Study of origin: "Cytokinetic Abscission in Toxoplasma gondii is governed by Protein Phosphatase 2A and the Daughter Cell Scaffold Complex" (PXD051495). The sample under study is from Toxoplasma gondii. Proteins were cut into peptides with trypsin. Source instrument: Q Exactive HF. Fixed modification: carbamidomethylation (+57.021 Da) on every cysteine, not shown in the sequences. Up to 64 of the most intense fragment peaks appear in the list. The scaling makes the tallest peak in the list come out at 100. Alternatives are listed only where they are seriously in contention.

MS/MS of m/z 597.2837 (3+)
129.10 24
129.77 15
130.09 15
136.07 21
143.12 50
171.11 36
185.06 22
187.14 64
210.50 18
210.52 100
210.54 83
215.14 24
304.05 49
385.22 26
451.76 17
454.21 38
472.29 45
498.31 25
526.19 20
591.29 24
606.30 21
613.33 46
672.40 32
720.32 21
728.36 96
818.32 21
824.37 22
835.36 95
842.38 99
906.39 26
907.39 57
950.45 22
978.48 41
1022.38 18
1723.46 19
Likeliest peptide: RIDLDDNIDEHGSYK
Confidence: 0.99
Close rivals: none
Formula: C75H116N22O29 | Matched intensity: 27% | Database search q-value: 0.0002 | Protein: Nucleosome assembly protein (NAP), putative (TGME49_288630, A0A125YGQ7) | Protein positions: 124-138 | Residues whose order the peaks leave open: R1-D3, N7-I8, D9-E10, H11-K15
Peak labels:
y5 591.29
y7 835.36
b3 385.22
b4 498.31
b5 613.33
b6 728.36
y1-H2O 129.10
y1-NH3 130.09
imm Y 136.07